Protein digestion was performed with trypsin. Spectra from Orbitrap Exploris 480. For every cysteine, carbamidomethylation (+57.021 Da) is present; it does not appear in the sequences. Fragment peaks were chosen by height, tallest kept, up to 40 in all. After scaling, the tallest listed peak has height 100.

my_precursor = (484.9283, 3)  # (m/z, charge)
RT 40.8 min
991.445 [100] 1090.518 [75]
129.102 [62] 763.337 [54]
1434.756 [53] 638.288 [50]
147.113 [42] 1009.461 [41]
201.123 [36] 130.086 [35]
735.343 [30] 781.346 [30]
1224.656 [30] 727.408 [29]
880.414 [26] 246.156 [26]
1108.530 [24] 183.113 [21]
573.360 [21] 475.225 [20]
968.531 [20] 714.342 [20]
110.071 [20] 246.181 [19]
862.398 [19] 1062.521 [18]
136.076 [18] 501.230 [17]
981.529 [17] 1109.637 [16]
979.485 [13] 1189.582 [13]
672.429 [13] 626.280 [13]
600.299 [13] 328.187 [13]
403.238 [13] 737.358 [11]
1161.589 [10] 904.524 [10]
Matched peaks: 991.45 b9-H2O; 1090.52 b10-H2O; 129.10 y1-H2O; 763.34 b7-H2O; 147.11 y1; 1009.46 b9; 201.12 a2; 130.09 y1-NH3; 781.35 b7; 1224.66 y11; 880.41 b8; 1108.53 b10; 573.36 y5; 110.07 Imm-H; 246.18 y2; 862.40 b8-H2O; 981.53 y9; 1109.64 y10; 1189.58 b11-H2O; 672.43 y6; 626.28 b6-H2O; 328.19 internal VEV
Top hit: EVDKGDHVEVVVK
Reliability: 0.99
Alternatives: -
Modified residues: none; Calculated monoisotopic mass: 1451.7620 Da; Error: +0.7 ppm; Bonds covered: 9 of 12; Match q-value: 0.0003; Precursor neutral mass: 1451.763 Da